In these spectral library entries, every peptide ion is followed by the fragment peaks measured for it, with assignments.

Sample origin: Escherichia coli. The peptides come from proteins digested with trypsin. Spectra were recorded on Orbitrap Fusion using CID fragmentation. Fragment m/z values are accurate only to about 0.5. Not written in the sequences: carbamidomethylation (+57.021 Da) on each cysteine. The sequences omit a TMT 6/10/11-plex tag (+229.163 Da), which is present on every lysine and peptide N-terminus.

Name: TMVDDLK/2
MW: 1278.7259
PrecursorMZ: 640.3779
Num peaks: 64
230.2 149
270.1 60
341.2 89
369.2 88
376.3 327 y1
445.3 56 b2-NH3
447.3 124
450.1 73
458.2 96
462.3 81 b2
477.3 379
489.4 595 y2
517.8 71
525.4 93
534.3 121
556.0 86
561.4 140 b3
581.5 124
590.9 105
592.2 63
599.3 108
604.3 269 y3
606.7 65
609.3 59
617.3 83
618.3 104
619.4 131
622.7 117
624.4 136
625.3 53
628.6 60
631.4 640 precursor-H2O(2+)
632.5 89
676.3 313 b4
677.4 65 b4 isotope
681.3 354
688.4 65
719.3 108 y4
720.3 94
757.3 58
775.5 58
785.4 81
791.3 604 b5
792.5 67 b5 isotope
800.8 79
803.3 161
806.9 99
810.4 173
818.4 84 y5
822.5 99
833.6 180
835.5 88
838.9 151
881.0 151
904.4 228 b6
911.5 459
922.4 53
949.5 108 y6
963.5 61
1050.6 161
1067.6 97
1104.5 75
1121.6 999
1122.8 189
Probability: 0.99

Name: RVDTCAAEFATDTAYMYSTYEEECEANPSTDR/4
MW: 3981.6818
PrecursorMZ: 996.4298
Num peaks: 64
566.9 161 b8(2+)
574.7 101
575.2 999 y5
575.7 82
576.1 96
577.0 84
640.3 394 b9(2+)
641.8 112
675.8 338 b10(2+)
689.3 756 y6
726.3 355 b11(2+)
756.3 79
760.2 302 y7
784.0 158 b12(2+)
786.3 102
800.3 105 y13(2+)
813.5 77
844.0 179
860.6 76
861.5 140 b5
862.5 118
863.2 112
870.2 999 b14(2+)
871.6 161
881.6 132
892.6 76
928.6 92
930.2 82
934.8 131
947.2 79
951.8 660 b15(2+)
954.5 80
957.9 106
958.6 74
960.9 77
978.6 82
1017.2 334 b16(2+)
1018.1 165
1050.1 76
1068.9 129
1098.7 791 b17(2+)
1099.5 448
1124.6 92
1126.2 123
1131.3 547
1136.8 216
1142.4 117 b18(2+)
1170.6 74
1176.8 96
1184.2 120
1192.8 143 b19(2+)
1333.4 140
1377.3 78
1404.0 114
1405.3 111
1461.4 87
1467.5 197 b23(2+)
1468.5 100
1470.0 106
1485.5 80
1540.6 87
1547.7 102 b24(2+)
1648.3 110
1944.4 86
Probability: 0.99

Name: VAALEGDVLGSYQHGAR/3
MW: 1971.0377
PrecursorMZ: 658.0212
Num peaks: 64
302.0 65
303.2 110 y3
357.1 146
438.4 254 y8(2+)
440.2 157 y4
441.1 65 y4 isotope
443.7 64
471.2 150 b3
478.7 63
486.1 64
492.6 181 b8(2+)
493.2 133
495.1 402 y9(2+)
541.3 71
543.3 69
544.2 110 y10(2+)
544.9 198
549.2 71 b9(2+)
557.1 88
568.3 173 y5
578.0 134 b10(2+)
584.3 311 b4
585.4 189
592.9 176 y11-H2O(2+)
601.9 135 y11(2+)
605.8 260
606.5 67
614.6 81
622.3 103
623.2 63
630.5 166 y12(2+)
637.9 65
640.4 110
646.2 130
647.1 93
649.3 201
652.3 81 precursor-H2O(3+)
713.4 185 b5
714.4 83 b5 isotope
731.3 162 y6
739.3 67
788.9 76
818.4 244 y7
819.3 131 y7 isotope
822.2 67 y16(2+)
835.8 155
836.5 111
864.2 91 b15(2+)
875.3 999 y8
876.3 643 y8 isotope
877.4 187
885.5 933 b7
886.6 625 b7 isotope
899.4 83 b16(2+)
900.3 234
907.7 102
984.5 500 b8
985.6 340 b8 isotope
988.4 394 y9
989.4 251 y9 isotope
990.4 80
1097.6 138 b9
1098.6 113 b9 isotope
1157.6 95
Probability: 0.99

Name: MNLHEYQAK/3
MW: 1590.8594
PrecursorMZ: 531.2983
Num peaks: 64
175.1 30
176.1 21
230.1 31
249.1 26
271.2 30
279.3 31
288.2 674 y3(2+)
289.2 45
292.1 22
349.3 116
363.2 241 b4(2+)
376.3 170 y1
377.2 25 y1 isotope
403.2 94
413.8 69
416.3 77
427.9 634 b5(2+)
429.6 24
434.1 21
446.2 32
446.8 21
447.3 329 y2
448.2 48 y2 isotope
457.3 22
459.1 26
475.2 35 b2
495.4 76
503.1 99 y6(2+)
509.4 342 b6(2+)
511.2 33
513.3 28
517.7 57
518.4 21
519.5 28
522.4 97
525.5 277 precursor-H2O(3+)
558.3 58 y3-NH3
559.6 154 y7(2+)
573.5 379 b7(2+)
575.3 253 y3
576.3 60 y3 isotope
588.3 152 b3
589.4 45 b3 isotope
590.5 24
609.0 151 b8(2+)
628.3 46
646.3 37
659.3 82
717.4 203
725.4 115 b4
726.3 38 b4 isotope
738.4 280 y4
739.4 82 y4 isotope
774.4 999
775.2 134
776.3 35
813.4 87
832.6 33
854.4 53 b5
867.5 104 y5
868.5 22 y5 isotope
887.5 37
903.5 141
904.3 21
Probability: 0.99

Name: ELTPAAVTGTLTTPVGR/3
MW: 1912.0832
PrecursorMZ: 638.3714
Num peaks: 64
232.1 20 y2
371.4 19
376.3 25
406.8 65
428.3 358 y4
429.2 44 y4 isotope
442.6 20
456.3 192 b7(2+)
492.6 56
493.2 34
506.9 223 b8(2+)
526.3 94 b9-H2O(2+)
526.9 20
529.3 230 y5
530.5 24 y5 isotope
535.1 19
539.3 24
542.3 21
571.9 25
573.1 30
576.8 454 b10-H2O(2+)
577.5 132
585.8 151 b10(2+)
589.8 26
594.5 21
611.7 28
617.5 72
619.3 44
620.4 58
626.5 999
628.2 47
630.3 347 y6
631.3 40 y6 isotope
632.2 40
684.0 69
693.0 425 b12(2+)
694.2 31
712.2 19
720.5 23
725.4 45 y7-H2O
733.8 26
734.5 913 b13-H2O(2+)
736.4 20
741.4 37 b5
743.6 184 b13(2+)
769.4 22
793.4 24
812.4 136 b6
813.6 30 b6 isotope
841.6 31 b15(2+)
843.7 70
844.6 25
869.6 21
878.3 28
883.5 109 y9-H2O or a7
884.5 21
901.5 53 y9
902.5 27 y9 isotope
911.5 124 b7
912.4 30 b7 isotope
984.5 105 y10-H2O or a8
985.4 32
1012.6 32 b8
1152.6 28 b10-H2O
Probability: 0.99